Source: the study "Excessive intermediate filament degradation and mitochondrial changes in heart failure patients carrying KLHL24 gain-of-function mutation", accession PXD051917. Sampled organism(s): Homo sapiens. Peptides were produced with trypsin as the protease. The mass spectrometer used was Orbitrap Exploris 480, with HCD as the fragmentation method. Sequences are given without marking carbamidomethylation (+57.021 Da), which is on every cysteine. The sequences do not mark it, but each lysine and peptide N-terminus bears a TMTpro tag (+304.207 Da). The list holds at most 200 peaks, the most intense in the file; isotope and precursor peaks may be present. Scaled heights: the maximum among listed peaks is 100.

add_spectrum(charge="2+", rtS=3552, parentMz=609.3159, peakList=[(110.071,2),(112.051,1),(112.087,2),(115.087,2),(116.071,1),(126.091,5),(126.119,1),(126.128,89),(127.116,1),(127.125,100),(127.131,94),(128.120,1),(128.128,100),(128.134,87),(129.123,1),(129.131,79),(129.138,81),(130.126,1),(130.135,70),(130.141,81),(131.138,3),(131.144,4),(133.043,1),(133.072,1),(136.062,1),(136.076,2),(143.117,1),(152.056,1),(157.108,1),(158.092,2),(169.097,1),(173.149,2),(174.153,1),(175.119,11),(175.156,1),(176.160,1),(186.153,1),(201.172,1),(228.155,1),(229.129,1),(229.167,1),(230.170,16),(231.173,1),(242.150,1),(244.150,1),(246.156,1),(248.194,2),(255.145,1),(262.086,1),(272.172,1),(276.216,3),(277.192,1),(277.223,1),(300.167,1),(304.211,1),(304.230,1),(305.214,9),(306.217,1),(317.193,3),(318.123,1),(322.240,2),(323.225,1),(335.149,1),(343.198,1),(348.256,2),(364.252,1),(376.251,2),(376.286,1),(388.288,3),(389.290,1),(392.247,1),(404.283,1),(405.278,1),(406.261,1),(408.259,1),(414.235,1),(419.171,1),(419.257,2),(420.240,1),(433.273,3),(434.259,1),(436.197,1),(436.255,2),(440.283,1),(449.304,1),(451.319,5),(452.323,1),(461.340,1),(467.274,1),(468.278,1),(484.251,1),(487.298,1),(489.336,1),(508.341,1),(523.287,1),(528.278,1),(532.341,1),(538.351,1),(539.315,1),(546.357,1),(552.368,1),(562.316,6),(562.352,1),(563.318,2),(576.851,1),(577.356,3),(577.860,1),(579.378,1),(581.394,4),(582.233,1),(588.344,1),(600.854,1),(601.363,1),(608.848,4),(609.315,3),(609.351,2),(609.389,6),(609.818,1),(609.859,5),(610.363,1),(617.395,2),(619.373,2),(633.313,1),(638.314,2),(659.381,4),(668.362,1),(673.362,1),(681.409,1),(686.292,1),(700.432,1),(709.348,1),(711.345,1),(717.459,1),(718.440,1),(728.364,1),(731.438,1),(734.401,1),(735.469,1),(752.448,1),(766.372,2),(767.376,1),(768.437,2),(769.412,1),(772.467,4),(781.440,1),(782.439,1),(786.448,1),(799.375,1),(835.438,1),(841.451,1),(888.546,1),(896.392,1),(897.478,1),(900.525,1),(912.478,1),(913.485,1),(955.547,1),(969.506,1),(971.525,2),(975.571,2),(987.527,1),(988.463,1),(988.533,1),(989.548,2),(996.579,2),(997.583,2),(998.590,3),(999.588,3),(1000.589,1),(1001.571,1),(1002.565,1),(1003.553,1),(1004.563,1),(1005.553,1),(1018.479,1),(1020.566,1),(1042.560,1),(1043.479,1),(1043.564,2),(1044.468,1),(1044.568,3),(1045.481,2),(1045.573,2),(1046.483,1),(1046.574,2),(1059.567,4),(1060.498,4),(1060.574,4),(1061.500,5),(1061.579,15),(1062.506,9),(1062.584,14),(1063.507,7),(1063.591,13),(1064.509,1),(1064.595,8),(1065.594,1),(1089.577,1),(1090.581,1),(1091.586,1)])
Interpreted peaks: 175.119: y(1) +R, 335.149: y(2) +C, 436.197: y(3) +T, 686.292: y(5) +SY, 799.375: y(6) +L, 419.257: b(1) +N, 532.341: b(2) +L, 619.373: b(3) +S, 782.439: b(4) +Y, 157.108: y(1)-H2O, 158.092: y(1)-NH3, 318.123: y(2)-NH3, 419.171: y(3)-NH3, 582.233: y(4)-NH3, 609.315: precursor++, 112.087: imm(R-NH3), 133.043: imm(C(cam)), 136.076: imm(Y), 305.214: cleaved tag, 126.119: reporter ion, 126.128: reporter ion, 127.125: reporter ion, 127.131: reporter ion, 128.128: reporter ion, 128.134: reporter ion, 129.131: reporter ion, 129.138: reporter ion, 130.135: reporter ion, 130.141: reporter ion, 131.138: reporter ion, 131.144: reporter ion, 306.217: cleaved tag isotope, 609.818: precursor++ isotope
Best candidate: NLSYTCR
Probability: 90%
PTMs: only the fixed ones
Elemental formula: C45[13C]7H85N13[15N]2O16S
Theoretical neutral mass: 1216.6195 Da
Precursor mass error: -1.8 ppm
Share of listed intensity explained: 73%
Bond coverage: 6 of 6
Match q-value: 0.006
Precursor neutral mass: 1216.617 Da
Order not fixed by the main ion series: none